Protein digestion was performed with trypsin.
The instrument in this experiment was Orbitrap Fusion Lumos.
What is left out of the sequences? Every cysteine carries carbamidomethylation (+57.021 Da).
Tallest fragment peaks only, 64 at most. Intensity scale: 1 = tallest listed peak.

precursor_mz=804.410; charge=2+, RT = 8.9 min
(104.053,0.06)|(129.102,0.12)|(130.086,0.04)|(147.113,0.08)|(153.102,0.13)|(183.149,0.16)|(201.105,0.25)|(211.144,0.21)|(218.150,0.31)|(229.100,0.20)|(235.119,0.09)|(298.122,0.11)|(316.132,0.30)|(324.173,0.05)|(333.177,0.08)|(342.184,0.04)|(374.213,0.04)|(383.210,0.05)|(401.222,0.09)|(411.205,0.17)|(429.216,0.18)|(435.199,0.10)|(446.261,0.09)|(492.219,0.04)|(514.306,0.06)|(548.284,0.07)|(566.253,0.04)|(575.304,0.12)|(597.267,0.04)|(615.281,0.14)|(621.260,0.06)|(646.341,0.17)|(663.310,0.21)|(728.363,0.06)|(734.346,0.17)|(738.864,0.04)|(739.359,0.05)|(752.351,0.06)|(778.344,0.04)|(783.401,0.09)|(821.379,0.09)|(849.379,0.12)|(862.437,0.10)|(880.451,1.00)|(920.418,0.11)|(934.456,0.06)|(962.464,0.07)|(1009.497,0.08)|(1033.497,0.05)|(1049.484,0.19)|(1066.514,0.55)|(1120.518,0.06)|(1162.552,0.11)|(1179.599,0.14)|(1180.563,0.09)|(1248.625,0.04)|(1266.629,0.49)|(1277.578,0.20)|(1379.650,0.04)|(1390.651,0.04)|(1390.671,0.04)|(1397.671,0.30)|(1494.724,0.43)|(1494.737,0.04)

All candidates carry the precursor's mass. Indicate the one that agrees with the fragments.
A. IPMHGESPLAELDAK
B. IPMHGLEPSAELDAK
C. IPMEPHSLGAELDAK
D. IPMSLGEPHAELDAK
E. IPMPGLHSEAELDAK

Candidate D, IPMSLGEPHAELDAK.

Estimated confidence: 0.99
Fragment assignments: 104.053 imm. M, 129.102 y1-H2O, 130.086 y1-NH3, 147.113 y1, 183.149 a2, 201.105 int(PM-CO), 211.144 b2, 218.150 y2, 229.100 int(PM), 235.119 int(PH), 298.122 int(PMS-H2O), 316.132 int(PMS), 324.173 b3-H2O, 333.177 y3, 342.184 b3, 401.222 a4, 411.205 b4-H2O, 429.216 b4, 435.199 int(EPHA), 446.261 y4, 548.284 int(PHAEL), 575.304 y5, 615.281 int(PMSLGE), 646.341 y6, 663.310 int(PHAELD), 728.363 b7, 738.864 y14-H2O++, 739.359 y14-NH3++, 783.401 y7, 862.437 y8-H2O, 880.451 y8, 1009.497 y9, 1049.484 y10-NH3, 1066.514 y10, 1162.552 b11, 1179.599 y11, 1248.625 y12-H2O, 1266.629 y12, 1379.650 y13-H2O, 1390.671 b13, 1397.671 y13, 1494.724 y14